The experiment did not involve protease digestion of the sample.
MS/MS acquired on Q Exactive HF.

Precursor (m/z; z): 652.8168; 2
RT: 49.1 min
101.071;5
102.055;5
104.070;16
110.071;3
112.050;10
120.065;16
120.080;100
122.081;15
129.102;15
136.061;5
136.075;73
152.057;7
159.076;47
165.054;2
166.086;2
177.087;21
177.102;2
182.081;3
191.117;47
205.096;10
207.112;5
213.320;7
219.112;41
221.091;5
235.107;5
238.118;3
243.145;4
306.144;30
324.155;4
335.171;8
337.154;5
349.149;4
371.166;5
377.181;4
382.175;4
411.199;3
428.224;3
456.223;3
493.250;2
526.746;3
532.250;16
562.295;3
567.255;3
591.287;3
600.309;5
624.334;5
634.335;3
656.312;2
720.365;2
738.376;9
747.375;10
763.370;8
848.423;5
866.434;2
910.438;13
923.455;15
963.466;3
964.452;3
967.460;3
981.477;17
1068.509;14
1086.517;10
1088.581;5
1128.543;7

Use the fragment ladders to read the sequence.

Precursor (2+) at m/z 652.8168: neutral mass 1303.619 Da.

With water plus a proton (19.018) as the starting point, the y ladder from the C-terminus reads:
y1 120.065: +101.047 = T
y2 177.087: +57.022 = G
y3 324.155: +147.068 = F
y? 624.334: +300.179 = an unresolved gap
y? 738.376: +114.042 = N
y? 866.434: +128.058 = Q
y? 923.455: +57.021 = G
y? 1086.517: +163.062 = Y
Subtracting the last y ion from MH+: 218.11 = perhaps A + F (order unknown)

The b series is read from the N-terminus and starts from a proton (1.007):
b2 219.112: +218.105 = perhaps A + F (order unknown)
b3 382.175: +163.063 = Y
b5 567.255: +185.080 = perhaps A + N, or G + Q (order unknown)
b? 910.438: +343.183 = an unresolved gap
b? 981.477: +71.039 = A
b? 1128.543: +147.066 = F
Subtract the last b ion from the whole peptide (MH+, less water): 158.07 = perhaps A + S, or G + T (order unknown)

b 910.438 plus y 624.334 differs from the neutral mass plus two protons by 229.14 = perhaps K + T (order unknown)

Together the steps give [gap 218.105]YGQN[gap 229.14]AFGT, with each open stretch written as its mass.

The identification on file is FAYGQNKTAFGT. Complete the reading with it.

218.105: FA, 218.106 by calculation
229.14: KT, 229.143 by calculation
Peptide mass: 1303.620 Da (calculated).

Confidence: confident, 99%
Peaks accounted for: imm. F at 120.080, imm. Y at 136.075, a2 at 191.117, y2-H2O at 159.076, b2 at 219.112, y3-H2O at 306.144, y2 at 177.087, b9 at 981.477, y1 at 120.065, y9 at 923.455, y10-H2O at 1068.509, b8 at 910.438, internal FG at 205.096, y10 at 1086.517, y7 at 738.376, b10 at 1128.543, internal AY-CO at 207.112, y8-H2O at 848.423, y6 at 624.334, y1-H2O at 102.055, internal YG at 221.091, imm. Q at 101.071, internal AY at 235.107, y3 at 324.155, internal NK at 243.145, y4-H2O at 377.181, internal YGQ at 349.149, b3 at 382.175, internal GQNK at 428.224, b9-H2O at 963.466, b5 at 567.255, b9-NH3 at 964.452, y8 at 866.434, internal FG-CO at 177.102, y7-H2O at 720.365